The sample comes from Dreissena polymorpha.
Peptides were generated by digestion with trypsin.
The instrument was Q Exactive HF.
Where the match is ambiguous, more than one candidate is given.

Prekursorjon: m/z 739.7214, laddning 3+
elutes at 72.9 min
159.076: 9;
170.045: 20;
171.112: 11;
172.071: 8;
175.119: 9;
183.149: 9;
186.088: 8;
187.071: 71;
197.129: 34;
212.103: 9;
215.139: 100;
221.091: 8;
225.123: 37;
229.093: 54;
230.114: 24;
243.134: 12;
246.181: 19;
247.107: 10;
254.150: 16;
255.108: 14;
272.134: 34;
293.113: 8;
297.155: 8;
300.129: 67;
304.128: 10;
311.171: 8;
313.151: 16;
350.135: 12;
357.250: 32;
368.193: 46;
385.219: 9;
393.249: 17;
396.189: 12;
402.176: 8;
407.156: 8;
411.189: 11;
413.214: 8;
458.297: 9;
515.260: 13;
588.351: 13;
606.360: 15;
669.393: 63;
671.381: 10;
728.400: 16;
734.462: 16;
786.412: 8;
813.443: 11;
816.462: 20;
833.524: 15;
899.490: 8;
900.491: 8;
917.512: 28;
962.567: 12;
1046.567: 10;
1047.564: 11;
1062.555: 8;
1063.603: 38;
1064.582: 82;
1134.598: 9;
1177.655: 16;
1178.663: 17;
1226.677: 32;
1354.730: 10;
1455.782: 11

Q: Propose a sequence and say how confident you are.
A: ELGEYGLTQYTEVKNVFVK
Confidence: 0.99

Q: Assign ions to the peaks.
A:
246.181,y2
393.249,y3
197.129,y3^2
606.360,y5
734.462,y6
833.524,y7
962.567,y8
1226.677,y10
1354.730,y11
1455.782,y12
728.400,y12^2
813.443,y14^2
243.134,b2
225.123,b2-H2O
411.189,b4-H2O
215.139,a2
350.135,int GEY
407.156,int GEYG
Apparently also in the isolation window: GGNAIFTFPNTPIK (2+, m/z 738.90): b3 229.093, b4 300.129, y3 357.250, b5 413.214, y4 458.297, y6 669.393, y7 816.462, y8 917.512, y9 1064.582, y10 1177.655